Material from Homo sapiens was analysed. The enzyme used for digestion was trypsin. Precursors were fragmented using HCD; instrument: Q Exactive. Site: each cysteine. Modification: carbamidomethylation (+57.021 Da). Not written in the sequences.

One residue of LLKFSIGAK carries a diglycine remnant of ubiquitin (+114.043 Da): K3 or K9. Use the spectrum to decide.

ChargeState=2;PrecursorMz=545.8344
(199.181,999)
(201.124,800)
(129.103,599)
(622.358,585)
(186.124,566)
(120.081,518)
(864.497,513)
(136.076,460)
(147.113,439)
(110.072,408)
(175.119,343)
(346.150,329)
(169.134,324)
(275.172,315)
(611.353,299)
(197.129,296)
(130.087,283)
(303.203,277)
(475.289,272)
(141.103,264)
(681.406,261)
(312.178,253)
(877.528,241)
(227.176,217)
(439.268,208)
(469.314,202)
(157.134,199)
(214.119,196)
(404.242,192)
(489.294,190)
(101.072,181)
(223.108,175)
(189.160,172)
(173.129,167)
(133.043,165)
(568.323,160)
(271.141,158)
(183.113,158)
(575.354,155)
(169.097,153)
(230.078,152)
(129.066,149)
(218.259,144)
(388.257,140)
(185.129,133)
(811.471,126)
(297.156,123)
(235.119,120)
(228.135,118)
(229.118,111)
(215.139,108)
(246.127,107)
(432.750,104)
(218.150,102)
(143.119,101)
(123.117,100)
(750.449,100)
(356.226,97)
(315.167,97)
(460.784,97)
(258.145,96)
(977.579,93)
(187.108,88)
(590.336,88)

Modification at K3 explains y1 at 147.113, y3 at 275.172 and y6 at 622.358; modification at K9 does not. Site = K3; peptide = LLK[+114.0429]FSIGAK.

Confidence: 0.99
Annotated peaks:
- 147.113: y1 +K
- 218.150: y2 +A
- 275.172: y3 +G
- 388.257: y4 +I
- 475.289: y5 +S
- 622.358: y6 +F
- 864.497: y7 +K[+114.0429]
- 432.750: y7²⁺
- 977.579: y8 +L
- 489.294: y8²⁺
- 227.176: b2 +LL
- 469.314: b3 +K[+114.0429]
- 129.103: y1-H2O
- 130.087: y1-NH3
- 201.124: y2-NH3
- 258.145: y3-NH3
- 199.181: a2
- 120.081: F immonium